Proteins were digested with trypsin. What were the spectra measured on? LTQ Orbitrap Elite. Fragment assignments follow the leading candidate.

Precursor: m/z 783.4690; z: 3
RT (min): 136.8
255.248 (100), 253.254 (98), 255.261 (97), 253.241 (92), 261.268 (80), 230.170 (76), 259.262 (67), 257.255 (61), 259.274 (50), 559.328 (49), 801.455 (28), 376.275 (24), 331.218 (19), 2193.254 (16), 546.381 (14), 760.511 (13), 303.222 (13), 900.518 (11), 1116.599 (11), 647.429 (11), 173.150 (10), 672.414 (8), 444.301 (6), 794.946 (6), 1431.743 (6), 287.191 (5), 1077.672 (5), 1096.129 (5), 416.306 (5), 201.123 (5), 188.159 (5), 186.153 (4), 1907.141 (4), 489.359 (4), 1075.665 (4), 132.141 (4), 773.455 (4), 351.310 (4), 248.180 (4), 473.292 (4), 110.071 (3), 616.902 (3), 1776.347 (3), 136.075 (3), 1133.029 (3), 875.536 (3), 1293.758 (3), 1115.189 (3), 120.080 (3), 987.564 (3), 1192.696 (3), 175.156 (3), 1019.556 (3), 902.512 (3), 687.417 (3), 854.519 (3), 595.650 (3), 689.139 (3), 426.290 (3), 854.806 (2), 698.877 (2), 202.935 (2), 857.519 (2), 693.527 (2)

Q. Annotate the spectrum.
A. 376.275 is y1, 489.359 is y2, 546.381 is y3, 647.429 is y4, 760.511 is y5, 875.536 is y6, 616.902 is y7^2, 331.218 is b1, 444.301 is b2, 559.328 is b3, 672.414 is b4, 801.455 is b5, 900.518 is b6, 1116.599 is b8, 794.946 is b10^2, 426.290 is b2-18, 303.222 is a1, 416.306 is a2, 773.455 is a5, 230.170 is tag ion

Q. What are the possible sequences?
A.
#1 [TMT6plex]-TIDIEVTDK[TMT6plex]DLTGIK[TMT6plex] (0.99)

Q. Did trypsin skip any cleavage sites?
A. 1, located after K9.

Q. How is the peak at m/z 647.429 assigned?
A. Ion: y4. m/z: 647.429. Corresponds to the last 4 residues (TGIK), charge 1+.

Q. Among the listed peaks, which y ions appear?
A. y1, y2, y3, y4, y5, y6 and y7.